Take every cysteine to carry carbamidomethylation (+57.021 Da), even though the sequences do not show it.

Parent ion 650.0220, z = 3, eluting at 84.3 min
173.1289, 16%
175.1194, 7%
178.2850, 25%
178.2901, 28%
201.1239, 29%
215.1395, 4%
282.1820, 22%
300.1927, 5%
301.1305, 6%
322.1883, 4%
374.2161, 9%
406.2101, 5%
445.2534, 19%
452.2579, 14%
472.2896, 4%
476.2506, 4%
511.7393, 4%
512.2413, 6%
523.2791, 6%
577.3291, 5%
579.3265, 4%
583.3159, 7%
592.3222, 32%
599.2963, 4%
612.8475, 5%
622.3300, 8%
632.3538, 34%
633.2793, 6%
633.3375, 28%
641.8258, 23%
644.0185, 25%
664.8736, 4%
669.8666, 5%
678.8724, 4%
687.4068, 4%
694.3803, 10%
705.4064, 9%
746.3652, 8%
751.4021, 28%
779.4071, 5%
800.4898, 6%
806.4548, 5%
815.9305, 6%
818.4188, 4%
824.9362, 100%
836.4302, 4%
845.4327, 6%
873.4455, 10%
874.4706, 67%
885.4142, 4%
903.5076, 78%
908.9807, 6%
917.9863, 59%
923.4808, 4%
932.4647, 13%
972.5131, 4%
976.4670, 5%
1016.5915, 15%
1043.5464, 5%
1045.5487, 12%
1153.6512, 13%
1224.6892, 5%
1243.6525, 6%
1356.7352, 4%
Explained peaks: {"175.1194": "y1 +R", "374.2161": "y3 +AQ", "445.2534": "y4 +A", "592.3222": "y5 +F", "705.4064": "y6 +I", "806.4548": "y7 +T", "903.5076": "y8 +P", "452.2579": "y8²⁺", "1016.5915": "y9 +L", "1153.6512": "y10 +H", "577.3291": "y10²⁺", "1224.6892": "y11 +A", "612.8475": "y11²⁺", "694.3803": "y12²⁺ +Y", "751.4021": "y13²⁺ +N", "824.9362": "y14²⁺ +F", "874.4706": "y15²⁺ +V", "583.3159": "y15³⁺", "917.9863": "y16²⁺ +S", "201.1239": "b2 +LS", "300.1927": "b3 +V", "932.4647": "b8", "1045.5487": "b9 +L", "523.2791": "b9²⁺", "1243.6525": "b11 +PT", "622.3300": "b11²⁺", "1356.7352": "b12 +I", "678.8724": "b12²⁺", "815.9305": "y14-H2O²⁺", "908.9807": "y16-H2O²⁺", "282.1820": "b3-H2O", "669.8666": "b12-H2O²⁺", "779.4071": "b14-NH3²⁺", "173.1289": "a2", "644.0185": "prec-H2O³⁺", "215.1395": "int TI", "322.1883": "int AHL"}
Ranking:
  LSVFNYAHLPTIFAAQR, very strong, 99%
Precursor mass error: +3.8 ppm
Backbone bonds with an ion: 15 of 16
Protein match: Oxygen-independent coproporphyrinogen III oxidase (hemN, P32131)
Location: 237-253
Observed mass: 1947.044 Da

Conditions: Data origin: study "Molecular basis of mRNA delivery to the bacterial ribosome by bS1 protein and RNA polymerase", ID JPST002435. Taxonomy: Escherichia coli. Sample conditions: fraction: peptide SEC fraction 9. The protein sample was treated with trypsin for digestion. Which instrument and fragmentation? Orbitrap Fusion Lumos and HCD.